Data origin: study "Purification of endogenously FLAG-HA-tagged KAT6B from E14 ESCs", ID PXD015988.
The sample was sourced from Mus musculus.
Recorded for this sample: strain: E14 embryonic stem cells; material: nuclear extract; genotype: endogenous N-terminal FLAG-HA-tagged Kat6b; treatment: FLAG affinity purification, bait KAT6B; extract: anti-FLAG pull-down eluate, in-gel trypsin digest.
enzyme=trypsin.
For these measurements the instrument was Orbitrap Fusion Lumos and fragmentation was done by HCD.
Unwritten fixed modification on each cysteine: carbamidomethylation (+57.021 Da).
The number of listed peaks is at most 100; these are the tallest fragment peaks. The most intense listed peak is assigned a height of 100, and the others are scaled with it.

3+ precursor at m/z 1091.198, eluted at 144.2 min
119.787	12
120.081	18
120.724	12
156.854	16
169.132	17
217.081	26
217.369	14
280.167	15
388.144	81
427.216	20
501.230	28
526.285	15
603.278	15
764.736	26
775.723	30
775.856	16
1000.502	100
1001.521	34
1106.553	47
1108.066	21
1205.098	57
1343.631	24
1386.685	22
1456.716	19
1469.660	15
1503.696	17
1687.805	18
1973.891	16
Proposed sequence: DTGNIFSEPVPLSEVTELDEVPDYLDHIK, 90%
Mods: none; Calculated mass: 3270.5820 Da; Intensity explained: 52%; Backbone bonds with an ion: 7 of 28; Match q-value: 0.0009; Species: Mus musculus; Measured neutral mass: 3270.572 Da
Peak annotations: y8 1000.502; y11 1343.631; y12 1456.716; y19 2+ 1106.553; b2 217.081; b4 388.144; b5 501.230; b14-NH3 1469.660; PLSE internal 427.216; PLSEV internal 526.285; imm. F 120.081